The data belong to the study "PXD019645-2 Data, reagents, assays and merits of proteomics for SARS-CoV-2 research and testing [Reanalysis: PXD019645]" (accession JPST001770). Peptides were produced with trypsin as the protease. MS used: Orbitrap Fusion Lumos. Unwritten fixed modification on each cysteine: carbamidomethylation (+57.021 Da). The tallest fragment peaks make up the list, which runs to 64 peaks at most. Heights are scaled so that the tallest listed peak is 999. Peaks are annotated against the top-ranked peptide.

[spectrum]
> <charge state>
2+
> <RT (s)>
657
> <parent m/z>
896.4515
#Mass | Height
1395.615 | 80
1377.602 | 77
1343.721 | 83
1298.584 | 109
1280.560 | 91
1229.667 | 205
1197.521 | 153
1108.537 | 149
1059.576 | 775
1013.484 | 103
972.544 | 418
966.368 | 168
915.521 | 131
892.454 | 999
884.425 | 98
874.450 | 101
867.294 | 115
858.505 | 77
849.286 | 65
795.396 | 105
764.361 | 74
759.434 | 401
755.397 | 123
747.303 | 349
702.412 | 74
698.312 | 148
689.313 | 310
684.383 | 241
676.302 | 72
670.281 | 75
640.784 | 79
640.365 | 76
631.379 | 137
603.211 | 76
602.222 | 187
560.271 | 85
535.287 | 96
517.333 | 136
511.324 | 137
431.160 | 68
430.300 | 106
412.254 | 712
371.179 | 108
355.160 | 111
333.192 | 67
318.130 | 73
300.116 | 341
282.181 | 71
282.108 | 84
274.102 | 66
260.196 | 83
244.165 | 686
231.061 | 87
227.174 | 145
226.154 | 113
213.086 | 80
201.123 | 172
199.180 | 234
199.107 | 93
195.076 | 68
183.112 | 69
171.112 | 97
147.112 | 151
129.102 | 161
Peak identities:
* 147.11 = y1+
* 260.20 = y2+
* 430.30 = y4+
* 517.33 = y5+
* 631.38 = y6+
* 702.41 = y7+
* 759.43 = y8+
* 858.51 = y9+
* 915.52 = y10+
* 972.54 = y11+
* 1059.58 = y12+
* 1343.72 = y15+
* 318.13 = b3+
* 129.10 = y1-H2O+
* 213.09 = b2-H2O+
* 300.12 = b3-H2O+
* 431.16 = b4-H2O+
* 602.22 = b6-H2O+
* 603.21 = b6-NH3+
Assignment: ETSMNGLSGGVGANSGLLK
Chance of being right: 0.99
Calculated mass: 1790.8833 Da | Precursor error: +2.9 ppm | Explained intensity: 32% | Cleavages seen: 13 of 18 | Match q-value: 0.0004 | Precursor neutral mass: 1790.888 Da | Order not fixed by the main ion series: E1-S3, N5-L7, G16-L17